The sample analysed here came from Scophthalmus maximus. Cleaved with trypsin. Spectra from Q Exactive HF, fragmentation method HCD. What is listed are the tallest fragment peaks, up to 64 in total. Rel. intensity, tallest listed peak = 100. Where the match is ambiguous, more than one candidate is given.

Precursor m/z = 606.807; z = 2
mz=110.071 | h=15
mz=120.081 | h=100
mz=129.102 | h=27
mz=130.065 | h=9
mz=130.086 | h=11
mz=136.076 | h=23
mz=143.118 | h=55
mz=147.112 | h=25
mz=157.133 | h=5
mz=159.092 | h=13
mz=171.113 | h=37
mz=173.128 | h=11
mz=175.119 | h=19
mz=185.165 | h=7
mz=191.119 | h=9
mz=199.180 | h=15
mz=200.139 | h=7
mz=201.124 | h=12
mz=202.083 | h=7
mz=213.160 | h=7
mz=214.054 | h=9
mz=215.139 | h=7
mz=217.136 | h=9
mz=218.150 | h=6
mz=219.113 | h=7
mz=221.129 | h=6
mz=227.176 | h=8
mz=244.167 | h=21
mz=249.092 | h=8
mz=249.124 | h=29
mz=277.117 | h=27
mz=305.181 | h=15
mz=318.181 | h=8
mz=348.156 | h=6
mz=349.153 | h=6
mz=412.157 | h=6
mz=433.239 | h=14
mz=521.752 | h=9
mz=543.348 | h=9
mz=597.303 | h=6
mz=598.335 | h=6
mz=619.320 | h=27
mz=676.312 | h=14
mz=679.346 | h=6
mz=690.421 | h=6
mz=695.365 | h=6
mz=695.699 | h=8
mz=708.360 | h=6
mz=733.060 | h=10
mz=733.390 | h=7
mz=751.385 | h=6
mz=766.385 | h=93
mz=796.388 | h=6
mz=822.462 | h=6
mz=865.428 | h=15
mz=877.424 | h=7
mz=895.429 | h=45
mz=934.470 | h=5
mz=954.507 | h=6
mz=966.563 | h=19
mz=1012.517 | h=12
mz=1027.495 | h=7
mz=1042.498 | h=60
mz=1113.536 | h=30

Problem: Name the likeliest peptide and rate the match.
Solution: VAFEFWQSAK
How sure: almost certain
Other candidates: none in contention

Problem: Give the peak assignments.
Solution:
147.11 y1
218.15 y2
305.18 y3
433.24 y4
619.32 y5
766.39 y6
895.43 y7
1042.50 y8
521.75 y8^2
1113.54 y9
171.11 b2
318.18 b3
129.10 y1-18
130.09 y1-17
200.14 y2-18
201.12 y2-17
877.42 y7-18
143.12 a2
191.12 internal AF-28
219.11 internal AF
249.12 internal FE-28
277.12 internal FE
348.16 internal AFE
120.08 imm. F
159.09 imm. W

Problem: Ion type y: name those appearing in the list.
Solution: y1, y2, y3, y4, y5, y6, y7, y8 and y9.

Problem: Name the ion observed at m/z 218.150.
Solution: m/z 218.150 is identified as y2, representing the last 2 residues (AK), charge 1+.

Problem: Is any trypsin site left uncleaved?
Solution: It has none.

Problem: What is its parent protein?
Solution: Macoilin (SMAX5B_003431, A0A2U9CJK5), residues 912 to 921; the same sequence is also encoded elsewhere (other genes: 2).